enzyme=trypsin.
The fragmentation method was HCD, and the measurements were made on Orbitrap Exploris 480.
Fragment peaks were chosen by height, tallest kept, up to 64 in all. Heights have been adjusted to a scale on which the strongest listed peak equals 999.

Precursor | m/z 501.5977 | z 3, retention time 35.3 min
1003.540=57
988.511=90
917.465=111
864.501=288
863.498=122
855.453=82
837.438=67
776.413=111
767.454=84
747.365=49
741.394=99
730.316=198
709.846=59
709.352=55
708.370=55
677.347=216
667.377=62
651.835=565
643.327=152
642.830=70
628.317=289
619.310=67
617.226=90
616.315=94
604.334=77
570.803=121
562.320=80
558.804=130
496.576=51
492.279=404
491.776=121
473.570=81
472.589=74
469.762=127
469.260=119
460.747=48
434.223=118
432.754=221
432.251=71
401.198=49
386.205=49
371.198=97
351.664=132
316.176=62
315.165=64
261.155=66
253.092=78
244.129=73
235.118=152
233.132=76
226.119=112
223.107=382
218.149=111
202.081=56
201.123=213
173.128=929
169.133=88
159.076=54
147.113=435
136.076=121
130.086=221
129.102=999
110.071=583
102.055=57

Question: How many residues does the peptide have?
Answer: Number of residues: 14.

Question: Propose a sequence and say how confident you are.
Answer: {"SLADKAGLNDKENK": "99%"}

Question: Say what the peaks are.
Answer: 102.055 = immonium E | 129.102 = y1-18 | 130.086 = y1-17 | 147.113 = y1 | 173.128 = a2 | 201.123 = b2 | 244.129 = y2-17 | 261.155 = y2 | 315.165 = int(ADK) | 386.205 = int(ADKA) | 472.589 = y13^3+ | 558.804 = y10^2+ | 616.315 = y11^2+ | 642.830 = y12-18^2+ | 643.327 = y12-17^2+ | 651.835 = y12^2+ | 708.370 = y13^2+ | 747.365 = y6 | 917.465 = y8 | 988.511 = y9
Apparently also in the isolation window: SYDHNLVDKSAEK (3+), giving 434.223 = y4 | 562.320 = y5 | 617.226 = b5 | 677.347 = y6 | 730.316 = b6 | 776.413 = y7 | 1003.540 = y9